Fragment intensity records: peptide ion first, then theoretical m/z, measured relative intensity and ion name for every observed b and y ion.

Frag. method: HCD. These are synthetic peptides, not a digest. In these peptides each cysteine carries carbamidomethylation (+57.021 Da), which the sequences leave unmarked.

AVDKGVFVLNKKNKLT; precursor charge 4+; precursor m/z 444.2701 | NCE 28
x=120.066 y=8 = y1;
x=171.113 y=17 = b2;
x=233.150 y=4 = y2;
x=285.666 y=1 = b6^2+;
x=286.140 y=1 = b3;
x=302.195 y=1 = y5^2+;
x=320.206 y=1 = y8^3+;
x=353.229 y=4 = y9^3+;
x=359.200 y=1 = b7^2+;
x=361.245 y=1 = y3;
x=366.242 y=2 = y6^2+;
x=402.252 y=13 = y10^3+;
x=408.734 y=1 = b8^2+;
x=414.235 y=2 = b4;
x=423.264 y=10 = y7^2+;
x=435.275 y=1 = y11^3+;
x=471.256 y=4 = b5;
x=475.287 y=2 = y4;
x=479.806 y=48 = y8^2+;
x=496.980 y=17 = y13^3+;
x=514.644 y=2 = b14^3+;
x=529.340 y=51 = y9^2+;
x=535.323 y=100 = y14^3+;
x=552.338 y=4 = b15^3+;
x=568.345 y=50 = y15^3+;
x=570.325 y=21 = b6;
x=586.345 y=1 = b11^2+;
x=602.874 y=28 = y10^2+;
x=603.382 y=22 = y5;
x=652.408 y=2 = y11^2+;
x=680.919 y=24 = y12^2+;
x=717.393 y=9 = b7;
x=731.477 y=2 = y6;
x=744.967 y=3 = y13^2+;
x=802.480 y=2 = y14^2+;
x=816.461 y=1 = b8;
x=845.520 y=3 = y7;
x=958.604 y=2 = y8;
x=1057.673 y=1 = y9

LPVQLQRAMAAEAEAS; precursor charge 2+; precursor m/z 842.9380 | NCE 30
x=106.050 y=9 = y1;
x=177.087 y=18 = y2;
x=211.144 y=27 = b2;
x=306.130 y=6 = y3;
x=310.213 y=11 = b3;
x=377.167 y=5 = y4;
x=438.271 y=20 = b4;
x=453.780 y=7 = b8^2+;
x=506.209 y=3 = y5;
x=519.300 y=12 = b9^2+;
x=551.355 y=9 = b5;
x=554.818 y=31 = b10^2+;
x=577.246 y=2 = y6;
x=590.337 y=33 = b11^2+;
x=648.284 y=1 = y7;
x=654.858 y=100 = b12^2+;
x=679.414 y=4 = b6;
x=690.377 y=68 = b13^2+;
x=754.898 y=65 = b14^2+;
x=786.396 y=3 = y15^2+;
x=790.417 y=14 = b15^2+;
x=835.515 y=9 = b7;
x=906.552 y=9 = b8;
x=1006.462 y=7 = y10;
x=1037.592 y=24 = b9;
x=1108.630 y=25 = b10;
x=1134.521 y=9 = y11;
x=1179.667 y=28 = b11;
x=1247.605 y=12 = y12;
x=1308.709 y=30 = b12;
x=1375.663 y=10 = y13;
x=1379.746 y=17 = b13;
x=1474.732 y=8 = y14;
x=1508.789 y=8 = b14;
x=1571.785 y=3 = y15

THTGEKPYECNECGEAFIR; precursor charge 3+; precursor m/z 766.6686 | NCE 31
x=175.119 y=26 = y1;
x=239.114 y=100 = b2;
x=288.203 y=9 = y2;
x=340.162 y=11 = b3;
x=435.271 y=10 = y3;
x=506.309 y=19 = y4;
x=526.226 y=11 = b5;
x=654.321 y=5 = b6;
x=692.373 y=41 = y6;
x=822.843 y=17 = y13^2+;
x=852.403 y=44 = y7;
x=886.890 y=11 = y14^2+;
x=979.922 y=18 = y16^2+;
x=981.446 y=22 = y8;
x=1030.446 y=29 = y17^2+;
x=1043.479 y=7 = b9;
x=1095.489 y=18 = y9;
x=1255.519 y=18 = y10;
x=1384.562 y=6 = y11;
x=1644.678 y=28 = y13

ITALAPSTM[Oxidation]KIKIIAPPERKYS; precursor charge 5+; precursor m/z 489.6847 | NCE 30
x=106.050 y=13 = y1;
x=199.108 y=3 = y3^2+;
x=215.139 y=19 = b2;
x=277.158 y=3 = y4^2+;
x=286.176 y=29 = b3;
x=390.206 y=7 = y6^2+;
x=399.260 y=5 = b4;
x=438.732 y=100 = y7^2+;
x=470.297 y=4 = b5;
x=474.251 y=20 = y8^2+;
x=530.793 y=8 = y9^2+;
x=563.996 y=4 = y14^3+;
x=587.335 y=13 = y10^2+;
x=588.355 y=5 = b17^3+;
x=597.678 y=5 = y15^3+;
x=626.689 y=16 = y16^3+;
x=651.382 y=7 = y11^2+;
x=654.382 y=8 = b7;
x=659.040 y=79 = y17^3+;
x=682.352 y=6 = y5;
x=682.719 y=19 = y18^3+;
x=720.413 y=8 = y19^3+;
x=771.972 y=4 = y13^2+;
x=779.405 y=31 = y6;
x=876.457 y=73 = y7;
x=896.013 y=3 = y15^2+;
x=939.529 y=4 = y16^2+;
x=947.495 y=25 = y8;
x=988.056 y=7 = y17^2+;
x=1060.579 y=12 = y9

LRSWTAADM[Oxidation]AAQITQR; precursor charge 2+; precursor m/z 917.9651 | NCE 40
x=175.119 y=77 = y1;
x=270.192 y=31 = b2;
x=303.178 y=23 = y2;
x=357.224 y=14 = b3;
x=404.225 y=19 = y3;
x=451.230 y=11 = b8^2+;
x=517.309 y=13 = y4;
x=524.748 y=4 = b9^2+;
x=543.304 y=7 = b4;
x=644.352 y=9 = b5;
x=645.368 y=14 = y5;
x=715.389 y=14 = b6;
x=716.405 y=23 = y6;
x=786.426 y=19 = b7;
x=787.442 y=35 = y7;
x=901.453 y=100 = b8;
x=934.477 y=2 = y8;
x=1049.504 y=2 = y9;
x=1120.542 y=3 = y10;
x=1190.562 y=2 = b11;
x=1191.579 y=2 = y11;
x=1318.621 y=2 = b12

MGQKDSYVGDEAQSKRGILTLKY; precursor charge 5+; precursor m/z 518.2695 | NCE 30
x=182.081 y=56 = y1;
x=189.069 y=4 = b2;
x=310.176 y=22 = y2;
x=317.128 y=3 = b3;
x=324.145 y=2 = b6^2+;
x=405.676 y=3 = b7^2+;
x=423.260 y=2 = y3;
x=459.945 y=7 = y12^3+;
x=502.959 y=12 = y13^3+;
x=524.308 y=7 = y4;
x=541.302 y=11 = y14^3+;
x=546.350 y=3 = y9^2+;
x=560.309 y=100 = y15^3+;
x=589.866 y=16 = y10^2+;
x=593.332 y=31 = y16^3+;
x=605.756 y=2 = b11^2+;
x=637.392 y=5 = y5;
x=647.282 y=16 = b6;
x=647.686 y=3 = y17^3+;
x=653.896 y=13 = y11^2+;
x=689.414 y=20 = y12^2+;
x=753.936 y=17 = y13^2+;
x=757.737 y=6 = y20^3+;
x=810.345 y=32 = b7;
x=811.449 y=8 = y14^2+;
x=839.960 y=67 = y15^2+;
x=889.494 y=10 = y16^2+